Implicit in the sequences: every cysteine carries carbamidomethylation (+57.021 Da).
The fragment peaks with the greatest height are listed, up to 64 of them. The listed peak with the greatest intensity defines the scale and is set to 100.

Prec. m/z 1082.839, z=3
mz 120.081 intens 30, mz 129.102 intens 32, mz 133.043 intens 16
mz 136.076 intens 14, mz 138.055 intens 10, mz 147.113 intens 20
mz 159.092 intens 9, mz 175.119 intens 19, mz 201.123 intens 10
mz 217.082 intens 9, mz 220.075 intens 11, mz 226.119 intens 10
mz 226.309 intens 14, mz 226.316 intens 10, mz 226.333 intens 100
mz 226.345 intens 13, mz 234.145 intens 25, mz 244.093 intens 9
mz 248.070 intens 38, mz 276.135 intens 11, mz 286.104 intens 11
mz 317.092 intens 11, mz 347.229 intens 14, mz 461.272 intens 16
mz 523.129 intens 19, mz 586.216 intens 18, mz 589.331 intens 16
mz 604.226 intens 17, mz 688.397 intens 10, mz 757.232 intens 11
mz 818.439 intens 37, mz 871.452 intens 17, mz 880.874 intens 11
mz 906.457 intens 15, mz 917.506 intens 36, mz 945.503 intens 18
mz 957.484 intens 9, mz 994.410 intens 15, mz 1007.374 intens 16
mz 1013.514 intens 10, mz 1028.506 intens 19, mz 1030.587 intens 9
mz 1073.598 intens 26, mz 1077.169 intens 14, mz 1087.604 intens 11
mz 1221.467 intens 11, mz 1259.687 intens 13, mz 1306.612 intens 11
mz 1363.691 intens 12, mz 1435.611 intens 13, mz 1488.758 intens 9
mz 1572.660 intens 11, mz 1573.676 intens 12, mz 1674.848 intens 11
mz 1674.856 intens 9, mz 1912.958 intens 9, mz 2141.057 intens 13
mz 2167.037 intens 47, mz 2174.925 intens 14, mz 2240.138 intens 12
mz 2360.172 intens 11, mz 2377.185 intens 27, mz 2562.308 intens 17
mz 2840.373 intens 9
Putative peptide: SCCDYALHVDITHWNDSVKQEVQNLSK
Estimated probability: 99%
Chemical formula: C138H212N40O47S2
Intensity explained: 49%
Cleavages seen: 20 of 26
Precursor neutral mass: 3245.495 Da
Stretches of unproven order: S1-C2, C3-D4, Y5-A6, N15-D16, S17-V18, Q20-E21
Peak identities:
* 129.102 = y1-H2O
* 133.043 = immonium C(cam)
* 136.076 = immonium Y
* 147.113 = y1
* 159.092 = immonium W
* 201.123 = int. LS
* 220.075 = a2
* 234.145 = y2
* 248.070 = b2
* 347.229 = y3
* 461.272 = y4
* 523.129 = b4
* 589.331 = y5
* 688.397 = y6
* 757.232 = b6
* 906.457 = y15++
* 945.503 = y8
* 994.410 = b16++
* 1007.374 = b8
* 1013.514 = y17++
* 1073.598 = y9
* 1077.169 = precursor-NH3+++
* 1221.467 = b10
* 1259.687 = y11
* 1435.611 = b12
* 1488.758 = y13
* 1572.660 = b13
* 1573.676 = b13 iso1
* 1674.848 = y14
* 1912.958 = y16
* 2141.057 = y18
* 2240.138 = y19
* 2360.172 = y20-NH3
* 2377.185 = y20

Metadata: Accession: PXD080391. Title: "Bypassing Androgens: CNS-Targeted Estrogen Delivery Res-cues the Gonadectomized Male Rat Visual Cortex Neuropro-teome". In terms of species, the sample is from Rattus norvegicus. Sample conditions: strain: Brown Norway; material: visual cortex; treatment: orchiectomy. Digested with trypsin. Measured on Orbitrap Exploris 480.